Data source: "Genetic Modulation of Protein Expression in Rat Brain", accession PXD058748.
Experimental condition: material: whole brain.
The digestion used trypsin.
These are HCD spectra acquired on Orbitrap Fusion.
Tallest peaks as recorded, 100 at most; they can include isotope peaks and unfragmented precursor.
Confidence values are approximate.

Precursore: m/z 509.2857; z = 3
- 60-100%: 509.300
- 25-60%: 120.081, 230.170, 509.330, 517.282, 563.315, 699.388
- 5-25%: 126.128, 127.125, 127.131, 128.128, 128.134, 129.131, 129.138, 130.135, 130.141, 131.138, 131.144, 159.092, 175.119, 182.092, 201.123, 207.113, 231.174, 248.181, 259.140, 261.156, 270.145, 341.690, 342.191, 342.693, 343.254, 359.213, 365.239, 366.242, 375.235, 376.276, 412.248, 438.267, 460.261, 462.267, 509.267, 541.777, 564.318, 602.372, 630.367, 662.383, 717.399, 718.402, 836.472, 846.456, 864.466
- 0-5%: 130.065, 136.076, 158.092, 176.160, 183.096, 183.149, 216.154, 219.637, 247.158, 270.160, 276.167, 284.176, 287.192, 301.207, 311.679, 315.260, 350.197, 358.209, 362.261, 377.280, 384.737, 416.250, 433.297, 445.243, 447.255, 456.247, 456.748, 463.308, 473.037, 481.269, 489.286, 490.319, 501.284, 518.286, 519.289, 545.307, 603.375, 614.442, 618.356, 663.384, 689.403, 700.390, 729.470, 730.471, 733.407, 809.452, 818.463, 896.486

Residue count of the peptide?
The peptide has 12 residues.

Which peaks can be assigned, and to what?
y1 +R (175.119); y2 +T (276.167); y3 +V (375.235); y4 +S (462.267); y5 +T (563.315); y6 +V (662.383); y7 +F (809.452); y8 +S (896.486); b1 +[+229.1629]-E (359.213); b2 +T (460.261); b3 +G (517.282); b4 +I (630.367); b5 +S (717.399); b6 +F (864.466); y1-NH3 (158.092); y2-NH3 (259.140); y3-NH3 (358.209); y4-NH3 (445.243); y5-H2O (545.307); b5-H2O (699.388); b6-H2O (846.456); a3 (489.286); a4 (602.372); a5 (689.403); a6 (836.472); int. IS (201.123); imm. F (120.081); intact tag (230.170); tag reporter (126.128); tag reporter (127.125); tag reporter (127.131); tag reporter (128.128); tag reporter (128.134); tag reporter (129.131); tag reporter (129.138); tag reporter (130.135); tag reporter (130.141); tag reporter (131.138); tag reporter (131.144); intact tag isotope (231.174); b3 isotope (518.286); y5 isotope (564.318); a4 isotope (603.375); y6 isotope (663.384); b5-H2O isotope (700.390); b5 isotope (718.402)

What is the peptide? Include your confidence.
[+229.1629]-ETGISFVTSVTR, 99%

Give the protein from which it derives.
Dedicator of cyto-kinesis 3 (Dock3, F1M4N6), residues 1184 to 1195; it is shared, with other genes numbering 1.

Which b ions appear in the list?
b1, b2, b3, b4, b5 and b6.

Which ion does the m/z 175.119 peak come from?
m/z 175.119: y1, the last residue (R), charge 1+.

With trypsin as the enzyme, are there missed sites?
Zero missed sites.